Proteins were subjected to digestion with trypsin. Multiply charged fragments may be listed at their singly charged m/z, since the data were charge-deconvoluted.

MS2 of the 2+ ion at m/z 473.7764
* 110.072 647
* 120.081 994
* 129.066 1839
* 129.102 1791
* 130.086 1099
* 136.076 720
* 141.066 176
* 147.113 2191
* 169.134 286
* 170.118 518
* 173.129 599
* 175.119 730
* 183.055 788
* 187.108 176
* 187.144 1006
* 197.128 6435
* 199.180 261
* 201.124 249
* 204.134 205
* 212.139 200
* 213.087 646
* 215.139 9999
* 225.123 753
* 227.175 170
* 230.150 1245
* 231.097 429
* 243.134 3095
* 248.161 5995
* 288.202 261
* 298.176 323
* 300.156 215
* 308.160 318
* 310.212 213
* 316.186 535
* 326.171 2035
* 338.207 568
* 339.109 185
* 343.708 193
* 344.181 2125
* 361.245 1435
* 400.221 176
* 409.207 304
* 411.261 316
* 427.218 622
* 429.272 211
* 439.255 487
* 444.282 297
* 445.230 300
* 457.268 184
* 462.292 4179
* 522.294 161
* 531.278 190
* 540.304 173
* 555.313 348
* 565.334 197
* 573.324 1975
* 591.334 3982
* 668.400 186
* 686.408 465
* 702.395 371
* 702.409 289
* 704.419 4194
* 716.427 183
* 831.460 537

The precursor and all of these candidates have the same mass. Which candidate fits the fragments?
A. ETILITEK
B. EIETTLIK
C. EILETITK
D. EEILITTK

C (EILETITK).

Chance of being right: 99%
Ions assigned:
mz,ion
147.113,y1
248.161,y2
361.245,y3
462.292,y4
591.334,y5
704.419,y6
243.134,b2
129.102,y1-18
130.086,y1-17
230.150,y2-18
444.282,y4-18
573.324,y5-18
686.408,y6-18
343.708,y6-18^2
225.123,b2-18
338.207,b3-18
215.139,a2
199.180,int(IL-28)
213.087,int(ET-18)
227.175,int(IL)
231.097,int(ET)
298.176,int(TIT-18)
316.186,int(TIT)
326.171,int(LET-18)
344.181,int(LET)
445.230,int(ETIT)
457.268,int(ILET)